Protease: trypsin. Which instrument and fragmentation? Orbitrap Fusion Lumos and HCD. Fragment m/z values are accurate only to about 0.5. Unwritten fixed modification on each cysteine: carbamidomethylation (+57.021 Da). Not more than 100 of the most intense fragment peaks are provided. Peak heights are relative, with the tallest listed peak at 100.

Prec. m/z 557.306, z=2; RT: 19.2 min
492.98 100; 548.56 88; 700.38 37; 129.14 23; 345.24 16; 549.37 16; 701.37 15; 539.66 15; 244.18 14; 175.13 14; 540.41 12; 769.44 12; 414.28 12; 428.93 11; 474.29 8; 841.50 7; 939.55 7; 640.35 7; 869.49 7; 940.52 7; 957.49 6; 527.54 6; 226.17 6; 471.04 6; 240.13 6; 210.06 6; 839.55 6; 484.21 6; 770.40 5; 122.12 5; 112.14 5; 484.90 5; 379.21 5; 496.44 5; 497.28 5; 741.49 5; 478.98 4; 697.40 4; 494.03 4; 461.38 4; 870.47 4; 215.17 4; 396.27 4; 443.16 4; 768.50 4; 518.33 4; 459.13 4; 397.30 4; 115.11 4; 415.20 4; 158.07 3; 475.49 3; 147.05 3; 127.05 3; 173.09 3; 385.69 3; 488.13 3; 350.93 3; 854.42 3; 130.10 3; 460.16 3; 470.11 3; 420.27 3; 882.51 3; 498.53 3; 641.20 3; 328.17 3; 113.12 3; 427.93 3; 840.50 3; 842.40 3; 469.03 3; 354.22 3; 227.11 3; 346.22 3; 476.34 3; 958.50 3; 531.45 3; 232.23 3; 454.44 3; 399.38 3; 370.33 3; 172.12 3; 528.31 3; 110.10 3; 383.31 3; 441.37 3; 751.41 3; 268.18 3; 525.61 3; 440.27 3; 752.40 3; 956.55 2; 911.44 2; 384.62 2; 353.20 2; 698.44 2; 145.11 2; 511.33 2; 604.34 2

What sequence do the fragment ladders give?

The precursor sits at m/z 557.306 with charge 2+, so the neutral mass is 1112.597 Da.

Here is the y series, read from the C-terminus and starting from water plus a proton (19.018):
y1 175.13: +156.11 = R
y2 232.23: +57.10 = G
y3 345.24: +113.01 = L/I
y4 474.29: +129.05 = E
y6 700.38: +226.09 = a gap, perhaps E + P, or L/I + L/I
Beyond the last y ion, up to the whole peptide (MH+): 413.22 = a gap, not read here

b-ion series, N-terminus onward, starting at 1.007 (a proton):
b? 414.28: +413.27 = a gap, not read here
b? 511.33: +97.05 = P
b? 640.35: +129.02 = E
b? 769.44: +129.09 = E
b? 882.51: +113.07 = L/I
b? 939.55: +57.04 = G
Last b ion to MH+ minus water: 156.04 = R

Combined: [413.27]PEELGR. These steps give only the mass of each gap. Mass does not tell L from I, so L stands for either.

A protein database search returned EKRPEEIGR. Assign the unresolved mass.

Gap 413.27 -> EKR (413.239)
Total: 1112.594 Da calculated, 1112.597 Da from the precursor.

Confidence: 0.99
Peak annotations: 158.07 y1-NH3, 175.13 y1, 215.17 y2-NH3, 232.23 y2, 240.13 b2-H2O, 328.17 y3-NH3, 345.24 y3, 396.27 b3-H2O, 414.28 b3, 415.20 b3 M+1, 428.93 y7++, 474.29 y4, 475.49 y4 M+1, 492.98 y8++, 511.33 b4, 548.56 precursor-H2O++, 640.35 b5, 641.20 b5 M+1, 700.38 y6, 701.37 y6 M+1, 751.41 b6-H2O, 769.44 b6, 770.40 b6 M+1, 882.51 b7, 939.55 b8